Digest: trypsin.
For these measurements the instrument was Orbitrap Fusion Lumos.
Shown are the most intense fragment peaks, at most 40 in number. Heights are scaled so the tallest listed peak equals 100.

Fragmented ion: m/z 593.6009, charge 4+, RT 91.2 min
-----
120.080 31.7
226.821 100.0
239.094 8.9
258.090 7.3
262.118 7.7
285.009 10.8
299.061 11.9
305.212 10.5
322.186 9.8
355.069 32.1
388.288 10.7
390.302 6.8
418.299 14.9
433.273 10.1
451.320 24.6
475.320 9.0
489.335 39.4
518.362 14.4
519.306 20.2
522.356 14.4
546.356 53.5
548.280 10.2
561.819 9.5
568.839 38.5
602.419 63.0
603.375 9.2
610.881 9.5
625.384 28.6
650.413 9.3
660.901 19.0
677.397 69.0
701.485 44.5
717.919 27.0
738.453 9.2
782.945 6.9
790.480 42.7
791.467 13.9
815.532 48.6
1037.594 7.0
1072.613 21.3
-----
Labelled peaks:
322.186 → y2 +FR
548.280 → y4 +PE
1037.594 → y6 +GK[+304.2071]
519.306 → y6++
625.384 → y8++ +VI
660.901 → y9++ +A
717.919 → y10++ +N
791.467 → y11++ +F
433.273 → b2 +[+304.2071]-AG
546.356 → b3 +L
677.397 → b4 +M
790.480 → b5 +L
782.945 → y11-NH3++
518.362 → a3
120.080 → Imm-F
305.212 → whole tag
Rank 1: [+304.2071]-AGLMLFNAVIGK[+304.2071]PEFR
Assignment confidence: about even
Not ruled out: [+304.2071]-AGLMLFNALVGK[+304.2071]PEFR [less likely]
Different peptides fit this precursor.